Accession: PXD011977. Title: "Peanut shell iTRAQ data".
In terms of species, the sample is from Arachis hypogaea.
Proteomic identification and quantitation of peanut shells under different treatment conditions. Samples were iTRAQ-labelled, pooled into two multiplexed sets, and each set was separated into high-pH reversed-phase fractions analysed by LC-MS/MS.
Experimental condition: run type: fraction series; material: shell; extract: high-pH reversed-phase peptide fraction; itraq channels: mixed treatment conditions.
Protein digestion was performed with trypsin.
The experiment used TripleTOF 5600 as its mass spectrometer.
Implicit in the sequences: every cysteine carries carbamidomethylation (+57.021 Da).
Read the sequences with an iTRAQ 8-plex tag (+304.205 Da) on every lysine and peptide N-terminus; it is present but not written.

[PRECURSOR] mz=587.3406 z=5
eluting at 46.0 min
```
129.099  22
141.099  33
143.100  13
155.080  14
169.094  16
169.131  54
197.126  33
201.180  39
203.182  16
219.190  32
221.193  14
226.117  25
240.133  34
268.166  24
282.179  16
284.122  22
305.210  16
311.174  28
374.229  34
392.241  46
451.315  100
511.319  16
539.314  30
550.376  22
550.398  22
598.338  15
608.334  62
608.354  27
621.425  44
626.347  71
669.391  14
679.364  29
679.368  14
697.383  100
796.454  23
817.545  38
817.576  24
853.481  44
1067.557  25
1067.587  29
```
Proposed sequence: SFSAVGVDPAIMGVGPAAAIPVAVK [0.90]
Molecular formula: C120[13C]14H222N32[15N]2O36S; Calculated mass: 2931.6717 Da; Precursor error: -1.7 ppm; Intensity explained: 65%; Bonds covered: 11 of 24; Observed mass: 2931.667 Da
Ions assigned: 451.315 y1+; 550.376 y2+; 621.425 y3+; 817.545 y5+; 392.241 b1+; 539.314 b2+; 626.347 b3+; 697.383 b4+; 796.454 b5+; 853.481 b6+; 1067.557 b8+; 608.334 b3-H2O+; 679.368 b4-H2O+; 511.319 a2+; 598.338 a3+; 669.391 a4+; 155.080 internal GP; 226.117 internal GPA; 240.133 internal PAA; 268.166 internal PVA; 282.179 internal PAI; 284.122 internal DPA; 311.174 internal GVGP